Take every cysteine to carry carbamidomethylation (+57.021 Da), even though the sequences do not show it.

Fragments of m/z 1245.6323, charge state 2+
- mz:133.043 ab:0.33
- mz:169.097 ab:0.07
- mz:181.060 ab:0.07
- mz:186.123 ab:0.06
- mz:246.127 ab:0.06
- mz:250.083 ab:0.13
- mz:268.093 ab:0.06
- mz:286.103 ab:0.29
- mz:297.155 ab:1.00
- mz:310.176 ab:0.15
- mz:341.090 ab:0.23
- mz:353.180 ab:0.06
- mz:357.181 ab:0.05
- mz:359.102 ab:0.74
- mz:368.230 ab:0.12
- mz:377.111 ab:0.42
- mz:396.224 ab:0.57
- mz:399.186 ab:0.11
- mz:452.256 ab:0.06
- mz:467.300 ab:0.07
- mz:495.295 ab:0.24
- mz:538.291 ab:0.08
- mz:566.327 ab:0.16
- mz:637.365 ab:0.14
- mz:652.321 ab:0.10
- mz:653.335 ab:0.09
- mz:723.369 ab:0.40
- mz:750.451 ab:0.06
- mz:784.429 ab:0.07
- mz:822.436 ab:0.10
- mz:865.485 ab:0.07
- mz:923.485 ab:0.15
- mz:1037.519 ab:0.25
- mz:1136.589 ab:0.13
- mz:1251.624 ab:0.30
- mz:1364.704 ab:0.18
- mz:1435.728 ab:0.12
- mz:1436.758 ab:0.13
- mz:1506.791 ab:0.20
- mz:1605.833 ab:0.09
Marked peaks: [(310.176, "y_2 +YK"), (538.291, "y_4 +EV"), (652.321, "y_5 +N"), (723.369, "y_6 +A"), (822.436, "y_7 +V"), (923.485, "y_8 +T"), (1037.519, "y_9 +N"), (1136.589, "y_10 +V"), (1251.624, "y_11 +D"), (1364.704, "y_12 +I"), (1435.728, "y_13 +A"), (1506.791, "y_14 +A"), (1605.833, "y_15 +V"), (377.111, "b_3 +ESC"), (359.102, "b_3-H2O"), (169.097, "internal PA"), (297.155, "internal PAQ"), (396.224, "internal PAQV"), (495.295, "internal PAQVV"), (566.327, "internal PAQVVA"), (133.043, "imm. C(cam)")]
Candidate: ESCIPAQVVAAIDVNTVANEVYK
Match confidence: high
Modifications: only the fixed ones | Monoisotopic mass: 2489.2472 Da | Precursor neutral mass: 2489.250 Da | Stretches of unproven order: E1-C3, I4-V8, E20-V21, Y22-K23

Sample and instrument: Recorded for this sample: material: cells. Enzyme: trypsin. Acquisition instrument: Orbitrap Fusion Lumos.